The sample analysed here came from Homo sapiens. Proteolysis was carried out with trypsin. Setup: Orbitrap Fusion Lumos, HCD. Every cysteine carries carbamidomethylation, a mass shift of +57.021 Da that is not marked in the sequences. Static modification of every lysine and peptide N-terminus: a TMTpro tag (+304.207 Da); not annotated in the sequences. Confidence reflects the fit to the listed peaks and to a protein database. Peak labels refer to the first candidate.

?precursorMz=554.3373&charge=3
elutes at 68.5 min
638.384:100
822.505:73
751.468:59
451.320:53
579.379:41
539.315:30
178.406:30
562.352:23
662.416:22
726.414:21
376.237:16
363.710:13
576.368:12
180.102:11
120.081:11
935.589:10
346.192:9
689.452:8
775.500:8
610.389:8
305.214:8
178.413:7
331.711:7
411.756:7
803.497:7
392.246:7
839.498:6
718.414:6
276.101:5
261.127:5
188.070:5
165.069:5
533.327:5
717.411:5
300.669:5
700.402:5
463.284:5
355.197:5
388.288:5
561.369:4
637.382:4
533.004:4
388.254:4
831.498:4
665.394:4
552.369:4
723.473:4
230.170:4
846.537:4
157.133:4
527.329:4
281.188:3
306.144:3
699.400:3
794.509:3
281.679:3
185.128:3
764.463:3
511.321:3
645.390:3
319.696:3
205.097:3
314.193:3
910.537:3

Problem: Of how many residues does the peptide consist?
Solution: The peptide is 9 residues long.

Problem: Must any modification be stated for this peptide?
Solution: Yes, specifically oxidation on M7.

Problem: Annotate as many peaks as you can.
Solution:
120.081	Imm-F
157.133	internal-LA-CO
185.128	internal-LA
261.127	internal-LM(+15.99)
276.101	internal-M(+15.99)Q
281.679	y2-NH3^2
305.214	intact tag
331.711	y3-CH4SO^2
355.197	y3-NH3^2
363.710	y3^2
392.246	b1
451.320	y1
511.321	a2
533.004	precursor-CH4SO^3
539.315	b2
561.369	y2-H2O
562.352	y2-NH3
579.379	y2
610.389	a3
638.384	b3
662.416	y3-CH4SO
723.473	a4
726.414	y3
751.468	b4
775.500	y4-CH4SO
794.509	a5
822.505	b5
839.498	y4
846.537	y5-CH4SO
910.537	y5
935.589	b6

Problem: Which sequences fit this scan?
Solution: SFVLALM(+15.99)QK (confidence 99%)

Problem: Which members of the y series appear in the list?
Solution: y1, y2, y3, y4 and y5.